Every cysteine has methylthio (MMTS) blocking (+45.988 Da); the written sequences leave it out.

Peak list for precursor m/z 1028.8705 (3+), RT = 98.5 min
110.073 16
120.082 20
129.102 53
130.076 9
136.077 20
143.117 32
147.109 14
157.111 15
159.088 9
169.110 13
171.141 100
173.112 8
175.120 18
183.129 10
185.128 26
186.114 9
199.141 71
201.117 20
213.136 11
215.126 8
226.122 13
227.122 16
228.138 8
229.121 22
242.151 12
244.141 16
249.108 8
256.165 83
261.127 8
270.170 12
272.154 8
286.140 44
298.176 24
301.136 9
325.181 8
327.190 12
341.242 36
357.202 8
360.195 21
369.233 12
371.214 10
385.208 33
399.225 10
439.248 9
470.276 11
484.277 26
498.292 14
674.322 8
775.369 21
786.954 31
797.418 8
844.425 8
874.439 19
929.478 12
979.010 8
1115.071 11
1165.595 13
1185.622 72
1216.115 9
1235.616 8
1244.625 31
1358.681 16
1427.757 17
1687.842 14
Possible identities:
  VVGIDLGTTNSAVAVMEGGKPTIVTNAEGQR	99%
Modifications: none | Formula: C130H222N38O46S | Monoisotopic mass: 3083.5921 Da | Precursor error: -0.8 ppm | Intensity explained: 40% | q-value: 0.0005 | Measured neutral mass: 3083.590 Da | Order not shown by the fragments: V1-G3, N10-A12, A14-V15, M16-E17, G18-K20, P21-I23, N26-E28, G29-Q30
Identified fragments:
175.12 y1
242.15 int. AVA
256.17 b3
286.14 int. GID
360.20 y3
385.21 int. VGID
399.23 int. GIDL
484.28 b5
674.32 y6
775.37 y7
844.43 y16^2
874.44 y8
929.48 y18^2
979.01 y19^2
1115.07 y22^2
1165.60 y23^2
1185.62 y11
1216.12 y24^2
1235.62 y25-18^2
1244.63 y25^2
1358.68 y27^2
1427.76 y14
1687.84 y16

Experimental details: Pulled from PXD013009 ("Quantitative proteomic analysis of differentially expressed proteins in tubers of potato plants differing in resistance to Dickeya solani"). The biological source of the sample is Solanum tuberosum. Recorded for this sample: material: tuber tissue. enzyme=trypsin. Which instrument? Q Exactive.